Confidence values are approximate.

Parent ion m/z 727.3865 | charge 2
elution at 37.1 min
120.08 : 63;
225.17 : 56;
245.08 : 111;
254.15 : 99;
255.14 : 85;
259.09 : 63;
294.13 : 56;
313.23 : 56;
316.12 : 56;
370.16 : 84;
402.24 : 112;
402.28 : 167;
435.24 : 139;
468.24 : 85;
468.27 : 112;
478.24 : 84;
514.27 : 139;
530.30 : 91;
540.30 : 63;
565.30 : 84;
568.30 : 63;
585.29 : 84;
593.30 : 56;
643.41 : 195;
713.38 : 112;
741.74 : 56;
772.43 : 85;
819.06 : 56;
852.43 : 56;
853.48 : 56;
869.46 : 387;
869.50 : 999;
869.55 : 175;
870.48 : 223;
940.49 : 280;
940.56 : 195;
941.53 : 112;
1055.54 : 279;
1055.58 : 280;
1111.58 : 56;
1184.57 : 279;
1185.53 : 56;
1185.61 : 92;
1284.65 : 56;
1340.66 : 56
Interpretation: LGVEDAPELQLNR, 0.99
Formula: C62H104N18O22; Monoisotopic mass: 1452.7573 Da; Error: +0.8 ppm; Explained intensity: 48%; Neutral mass: 1452.758 Da
Peaks accounted for:
- y3, 402.24
- y4, 530.30
- y5, 643.41
- y6, 772.43
- y7, 869.50
- y7(2+), 435.24
- y8, 940.49
- y9, 1055.54
- y10, 1184.57
- y12, 1340.66
- b5, 514.27
- b6, 585.29
- y7-NH3, 852.43
- internal EDA, 316.12
- internal PELQ, 468.24

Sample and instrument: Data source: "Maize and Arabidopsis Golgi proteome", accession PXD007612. The study's record names Arabidopsis thaliana and Zea mays. Digestion enzyme: trypsin. Instrument for these spectra: TripleTOF 5600.